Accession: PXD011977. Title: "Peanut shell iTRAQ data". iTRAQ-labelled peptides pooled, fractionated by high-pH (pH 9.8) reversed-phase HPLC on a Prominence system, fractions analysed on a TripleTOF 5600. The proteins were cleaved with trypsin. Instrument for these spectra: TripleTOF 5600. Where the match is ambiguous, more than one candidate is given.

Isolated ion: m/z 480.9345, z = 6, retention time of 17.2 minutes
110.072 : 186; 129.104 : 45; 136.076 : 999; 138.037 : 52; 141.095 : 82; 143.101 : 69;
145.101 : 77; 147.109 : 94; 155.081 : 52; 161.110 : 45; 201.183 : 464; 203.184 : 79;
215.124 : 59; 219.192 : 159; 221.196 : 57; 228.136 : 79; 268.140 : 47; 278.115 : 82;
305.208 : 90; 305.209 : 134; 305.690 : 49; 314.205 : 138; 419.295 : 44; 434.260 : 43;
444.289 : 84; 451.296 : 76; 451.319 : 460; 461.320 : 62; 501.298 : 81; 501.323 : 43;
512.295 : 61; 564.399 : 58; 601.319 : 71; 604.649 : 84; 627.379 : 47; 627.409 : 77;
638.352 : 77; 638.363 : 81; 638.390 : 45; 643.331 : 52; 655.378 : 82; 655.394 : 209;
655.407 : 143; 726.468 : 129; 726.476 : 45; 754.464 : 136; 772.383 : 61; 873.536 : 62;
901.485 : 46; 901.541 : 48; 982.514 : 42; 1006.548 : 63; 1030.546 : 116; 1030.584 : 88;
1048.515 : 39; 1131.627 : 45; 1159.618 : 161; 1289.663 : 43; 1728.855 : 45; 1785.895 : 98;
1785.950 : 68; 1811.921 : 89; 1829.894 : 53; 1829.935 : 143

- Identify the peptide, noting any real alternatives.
  [iTRAQ8plex]-RGHVFEEMQRPGTPLYNIK[iTRAQ8plex] (confident, 99%)

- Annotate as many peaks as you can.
    451.319 y1
  564.399 y2
  461.320 b1
  655.394 b3
  754.464 b4
  901.541 b5
  1030.584 b6
  1159.618 b7
  1829.935 b13
  638.363 b3-NH3
  1811.921 b13-H2O
  627.409 a3
  726.468 a4
  873.536 a5
  1131.627 a7
  155.081 int PG
  228.136 int NI
  278.115 int YN
  110.072 imm(H)
  136.076 imm(Y)

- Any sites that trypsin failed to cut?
  The count is 1, after R1.

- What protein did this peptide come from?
  Tr-type G domain-containing protein (Ahy_B08g091358, A0A444Y212), residues 881 to 899 (shared; other genes: 7).

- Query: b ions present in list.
  b1, b3, b4, b5, b6, b7 and b13.

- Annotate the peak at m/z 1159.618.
  The m/z 1159.618 peak is b7, meaning the first 7 residues (RGHVFEE), charge 1+.